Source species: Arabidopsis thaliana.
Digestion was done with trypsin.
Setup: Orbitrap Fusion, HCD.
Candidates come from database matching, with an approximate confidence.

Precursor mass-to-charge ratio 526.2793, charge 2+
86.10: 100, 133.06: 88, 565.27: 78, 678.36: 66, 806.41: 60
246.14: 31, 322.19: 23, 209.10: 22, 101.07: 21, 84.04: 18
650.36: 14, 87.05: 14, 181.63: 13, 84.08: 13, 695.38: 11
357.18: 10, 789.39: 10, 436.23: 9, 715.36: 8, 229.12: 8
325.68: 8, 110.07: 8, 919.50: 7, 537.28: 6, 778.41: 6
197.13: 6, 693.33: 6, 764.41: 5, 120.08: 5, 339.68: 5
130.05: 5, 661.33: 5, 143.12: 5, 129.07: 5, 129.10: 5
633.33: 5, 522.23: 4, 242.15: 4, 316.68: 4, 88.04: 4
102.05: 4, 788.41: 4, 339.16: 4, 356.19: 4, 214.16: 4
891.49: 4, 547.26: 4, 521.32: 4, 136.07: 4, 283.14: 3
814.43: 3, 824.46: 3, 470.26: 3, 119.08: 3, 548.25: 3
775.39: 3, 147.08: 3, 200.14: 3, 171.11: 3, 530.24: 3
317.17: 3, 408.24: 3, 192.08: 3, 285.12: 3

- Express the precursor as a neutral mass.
  It comes to 1050.544 Da, via (m/z − 1.00728) × 2.

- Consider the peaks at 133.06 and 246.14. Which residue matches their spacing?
  A residue mass of 113.08, that of leucine or isoleucine (L/I), matches the observed gap of 113.08.

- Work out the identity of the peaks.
  133.06 = y1 +N, 246.14 = y2 +I, 209.10 = b2 +AH, 322.19 = b3 +L, 436.23 = b4 +N, 565.27 = b5 +E, 283.14 = b5(2+), 678.36 = b6 +I, 339.68 = b6(2+), 806.41 = b7 +Q, 919.50 = b8 +I, 229.12 = y2-NH3, 356.19 = y3-H2O, 357.18 = y3-NH3, 470.26 = y4-NH3, 547.26 = b5-H2O, 548.25 = b5-NH3, 661.33 = b6-NH3, 788.41 = b7-H2O, 789.39 = b7-NH3, 408.24 = a4, 650.36 = a6, 214.16 = internal-IQ-CO, 242.15 = internal-IQ, 84.04 = immonium E-H2O, 86.10 = immonium L/I, 87.05 = immonium N, 101.07 = immonium Q, 102.05 = immonium E, 110.07 = immonium H

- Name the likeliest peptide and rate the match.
  AHLNEIQIN 0.99

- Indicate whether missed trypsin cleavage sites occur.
  Missed sites: 0.

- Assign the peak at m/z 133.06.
  You are looking at y1 at m/z 133.06, which corresponds to the last residue (N), charge 1+.